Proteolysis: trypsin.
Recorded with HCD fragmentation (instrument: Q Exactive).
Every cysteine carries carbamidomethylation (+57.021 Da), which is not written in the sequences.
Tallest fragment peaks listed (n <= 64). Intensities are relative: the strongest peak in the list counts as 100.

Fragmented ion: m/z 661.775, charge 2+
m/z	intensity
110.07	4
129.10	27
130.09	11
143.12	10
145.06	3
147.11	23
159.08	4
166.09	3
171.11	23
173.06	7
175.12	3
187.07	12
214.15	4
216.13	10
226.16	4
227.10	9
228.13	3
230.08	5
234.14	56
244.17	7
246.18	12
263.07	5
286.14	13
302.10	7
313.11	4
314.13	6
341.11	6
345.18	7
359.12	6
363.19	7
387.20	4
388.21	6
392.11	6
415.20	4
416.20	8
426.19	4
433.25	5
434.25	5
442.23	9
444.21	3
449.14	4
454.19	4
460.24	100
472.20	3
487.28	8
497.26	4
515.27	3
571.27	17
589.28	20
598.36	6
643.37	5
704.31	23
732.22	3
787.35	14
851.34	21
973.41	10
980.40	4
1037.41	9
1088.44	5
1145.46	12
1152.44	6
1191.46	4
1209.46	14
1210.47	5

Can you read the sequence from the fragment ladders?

The precursor has m/z 661.775 and charge 2+, which gives a neutral mass of 1321.535 Da.

y ladder from the C-terminus, baseline water + proton = 19.018:
y1 147.11: +128.09 = K
y2 234.14: +87.03 = S
y3 363.19: +129.05 = E
y4 460.24: +97.05 = P
y5 589.28: +129.04 = E
y6 704.31: +115.03 = D
y7 851.34: +147.03 = M(+15.99)
y? 1037.41: +186.07 = a gap that may be W, or A + D, or E + G (this step gives no order)
y? 1152.44: +115.03 = D
y? 1209.46: +57.02 = G
MH+ exceeds the last y ion by 113.08, corresponding to L/I

b ions read from the N-terminal end; the starting point is a proton (1.007):
b2 171.11: +170.10 = a gap that may be A + V, or G + L/I (this step gives no order)
b3 286.14: +115.03 = D
b? 472.20: +186.06 = a gap that may be W, or A + D, or E + G (this step gives no order)

What the steps support is LGD[gap 186.06]M(ox)DEPESK; they leave the rest open. L stands for leucine or isoleucine, which have the same mass.

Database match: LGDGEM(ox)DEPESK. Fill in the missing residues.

Gap 186.06 -> GE (186.064)
Peptide mass: 1321.534 Da (calculated).

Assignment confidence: 99%
Peak annotations: 460.24 = y4 | 234.14 = y2 | 129.10 = y1-H2O | 704.31 = y6 | 171.11 = b2 | 147.11 = y1 | 851.34 = y7 | 589.28 = y5 | 571.27 = y5-H2O | 1209.46 = y11 | 286.14 = b3 | 1145.46 = y11-CH4SO | 187.07 = internal GE | 130.09 = y1-NH3 | 143.12 = a2 | 216.13 = y2-H2O | 973.41 = y9-CH4SO | 442.23 = y4-H2O | 227.10 = internal EP | 1037.41 = y9 | 345.18 = y3-H2O | 302.10 = internal DGE | 363.19 = y3 | 173.06 = internal GD | 359.12 = internal GDGE | 314.13 = internal PES | 1152.44 = y10 | 392.11 = internal EM(ox)D | 1088.44 = y10-CH4SO | 263.07 = internal M(ox)D | 230.08 = internal GDG | 454.19 = b5-H2O | 159.08 = internal GE-CO | 449.14 = internal DGEM(ox) | 472.20 = b5 | 145.06 = internal GD-CO